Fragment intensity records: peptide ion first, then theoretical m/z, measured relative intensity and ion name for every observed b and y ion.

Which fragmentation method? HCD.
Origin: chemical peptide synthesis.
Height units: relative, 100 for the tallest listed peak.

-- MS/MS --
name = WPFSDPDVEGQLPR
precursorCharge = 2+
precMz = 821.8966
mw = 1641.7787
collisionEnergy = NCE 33
m/e          Relative     ion
--------------------------------------
175.12       2.0          y1
272.17       11.0         y2
284.14       10.0         b2
385.26       5.0          y3
431.21       13.0         b3
505.77       8.0          y9^2
513.31       1.0          y4
518.24       3.0          b4
570.34       20.0         y5
633.27       12.0         b5
699.38       13.0         y6
728.86       15.0         y13^2
798.45       20.0         y7
845.35       2.0          b7
913.47       5.0          y8
1010.53      100.0        y9
1125.55      12.0         y10
1212.59      26.0         y11
1359.65      18.0         y12
1456.71      10.0         y13

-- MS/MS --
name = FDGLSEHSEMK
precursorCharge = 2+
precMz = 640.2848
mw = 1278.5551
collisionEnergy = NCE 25
m/e          Relative     ion
--------------------------------------
147.11       17.7         y1
263.10       23.5         b2
278.15       35.3         y2
320.12       41.2         b3
433.21       11.8         b4
494.23       17.7         y4
509.24       100.0        y9^2
566.75       35.3         y10^2
631.29       82.4         y5
760.33       11.8         y6
847.36       76.5         y7
1002.42      23.5         b9
1017.47      41.2         y9
1132.49      11.8         y10
1133.46      11.8         b10

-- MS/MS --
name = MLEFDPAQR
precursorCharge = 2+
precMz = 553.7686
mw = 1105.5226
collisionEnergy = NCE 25
m/e          Relative     ion
--------------------------------------
175.12       4.0          y1
236.14       6.0          y4^2
245.13       60.0         b2
293.65       2.0          y5^2
303.18       2.0          y2
367.19       1.0          y6^2
374.17       31.0         b3
374.21       2.0          y3
431.71       4.0          y7^2
471.27       66.0         y4
488.25       10.0         y8^2
521.24       3.0          b4
586.29       26.0         y5
636.27       7.0          b5
733.36       55.0         y6
862.41       100.0        y7
975.49       15.0         y8

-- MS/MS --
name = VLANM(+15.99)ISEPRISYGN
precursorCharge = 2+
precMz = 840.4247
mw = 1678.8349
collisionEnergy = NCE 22
m/e          Relative     ion
--------------------------------------
190.08       4.8          y2
213.16       19.0         b2
284.20       9.5          b3
353.15       14.3         y3
398.24       9.5          b4
440.18       9.5          y4
545.28       23.8         b5
658.36       28.6         b6
664.36       4.8          b12^2
698.83       28.6         y12^2
734.35       47.6         y13^2
745.39       9.5          b7
745.89       14.3         b13^2
774.40       19.0         b14^2
790.89       9.5          y14^2
806.42       100.0        y7
874.43       28.6         b8
935.46       23.8         y8
1022.49      71.4         y9
1135.57      23.8         y10
1240.67      4.8          b11
1282.61      9.5          y11
1327.70      4.8          b12
1396.65      4.8          y12
1467.69      9.5          y13

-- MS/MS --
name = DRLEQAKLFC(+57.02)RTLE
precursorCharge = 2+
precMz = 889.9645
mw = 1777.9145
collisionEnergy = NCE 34
m/e          Relative     ion
--------------------------------------
148.06       9.6          y1
261.14       3.2          y2
272.14       8.5          b2
514.26       16.0         b4
518.29       4.3          y4
642.32       7.4          b5
678.32       7.4          y5
709.37       14.9         b11^2
713.36       9.6          b6
759.90       5.3          b12^2
816.44       14.9         b13^2
832.45       100.0        y13^2
841.45       8.5          b7
938.48       13.8         y7
954.54       8.5          b8
1066.57      11.7         y8
1101.61      4.3          b9
1137.61      8.5          y9
1265.67      10.6         y10

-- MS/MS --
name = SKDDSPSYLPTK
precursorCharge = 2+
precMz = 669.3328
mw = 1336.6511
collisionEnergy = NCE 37
m/e          Relative     ion
--------------------------------------
147.11       19.0         y1
216.13       20.0         b2
248.16       23.0         y2
331.16       12.0         b3
345.21       100.0        y3
359.16       2.0          b7^2
446.19       8.0          b4
458.30       16.0         y4
533.22       5.0          b5
621.36       3.0          y5
625.82       2.0          y11^2
708.39       2.0          y6
717.30       3.0          b7
805.45       14.0         y7
880.37       5.0          b8
892.48       8.0          y8
993.45       4.0          b9
1007.50      5.0          y9
1122.53      11.0         y10

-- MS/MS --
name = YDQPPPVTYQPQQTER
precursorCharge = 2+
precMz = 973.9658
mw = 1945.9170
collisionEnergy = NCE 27
m/e          Relative     ion
--------------------------------------
279.10       2.0          b2
407.16       5.0          b3
504.21       3.0          b4
601.26       1.0          b5
673.84       3.0          y11^2
722.36       14.0         y12^2
758.38       10.0         y6
770.89       100.0        y13^2
834.92       2.0          y14^2
886.44       4.0          y7
1049.50      5.0          y8
1150.55      7.0          y9
1189.55      1.0          b10
1346.67      7.0          y11
1443.72      16.0         y12
1540.78      9.0          y13

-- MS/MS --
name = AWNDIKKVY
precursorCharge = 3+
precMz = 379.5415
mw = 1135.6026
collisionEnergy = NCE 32
m/e          Relative     ion
--------------------------------------
182.08       100.0        y1
258.12       27.0         b2
281.15       18.0         y2
325.72       39.0         y5^2
383.23       13.0         y6^2
409.24       55.0         y3
440.25       19.0         y7^2
533.29       13.0         y8^2
537.34       74.0         y4
650.42       19.0         y5
765.45       20.0         y6
879.49       11.0         y7

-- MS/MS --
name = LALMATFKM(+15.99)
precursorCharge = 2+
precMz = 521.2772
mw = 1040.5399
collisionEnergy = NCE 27
m/e          Relative     ion
--------------------------------------
166.05       14.0         y1
185.13       83.0         b2
294.15       19.0         y2
298.21       53.0         b3
372.67       3.0          y6^2
429.22       18.0         y7^2
441.22       18.0         y3
500.29       4.0          b5
542.26       36.0         y4
601.34       2.0          b6
613.30       100.0        y5
744.34       92.0         y6
748.41       1.0          b7
857.43       76.0         y7
876.50       2.0          b8
928.46       31.0         y8

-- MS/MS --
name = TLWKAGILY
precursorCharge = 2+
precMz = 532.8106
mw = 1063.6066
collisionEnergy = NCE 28
m/e          Relative     ion
--------------------------------------
182.08       52.0         y1
215.14       34.0         b2
295.17       20.0         y2
385.73       3.0          b7^2
401.22       4.0          b3
425.74       3.0          y7^2
536.31       3.0          y5
600.35       3.0          b5
657.37       5.0          b6
664.40       16.0         y6
770.46       39.0         b7
850.48       100.0        y7
883.54       19.0         b8

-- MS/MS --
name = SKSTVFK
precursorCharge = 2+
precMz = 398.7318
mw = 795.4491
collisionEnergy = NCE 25
m/e          Relative     ion
--------------------------------------
147.11       14.0         y1
216.13       21.0         b2
294.18       18.0         y2
303.17       3.0          b3
355.22       12.0         y6^2
393.25       4.0          y3
404.21       1.0          b4
494.30       8.0          y4
503.28       5.0          b5
581.33       100.0        y5
650.35       5.0          b6
709.42       2.0          y6

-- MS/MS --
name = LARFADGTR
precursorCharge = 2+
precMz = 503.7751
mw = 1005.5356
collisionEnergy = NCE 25
m/e          Relative     ion
--------------------------------------
175.12       13.0         y1
185.13       3.0          b2
333.19       100.0        y3
341.23       7.0          b3
411.71       2.0          y7^2
447.23       2.0          y8^2
448.22       3.0          y4
519.25       4.0          y5
559.34       2.0          b5
666.32       10.0         y6
674.36       92.0         b6
731.38       2.0          b7
832.43       8.0          b8

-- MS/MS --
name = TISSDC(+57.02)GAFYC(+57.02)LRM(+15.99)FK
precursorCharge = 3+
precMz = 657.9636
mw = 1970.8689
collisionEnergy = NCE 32
m/e          Relative     ion
--------------------------------------
147.11       25.0         y1
215.14       91.0         b2
294.18       12.0         y2
302.17       9.0          b3
435.72       2.0          y6^2
441.22       7.0          y3
517.25       4.0          y7^2
590.79       10.0         y8^2
597.32       15.0         y4
626.30       10.0         y9^2
654.82       19.0         y10^2
710.40       9.0          y5
734.83       36.0         y11^2
792.34       18.0         y12^2
835.86       17.0         y13^2
870.43       26.0         y6
879.38       100.0        y14^2
1033.50      26.0         y7
1180.56      23.0         y8
1251.60      6.0          y9
1308.62      10.0         y10
1468.65      2.0          y11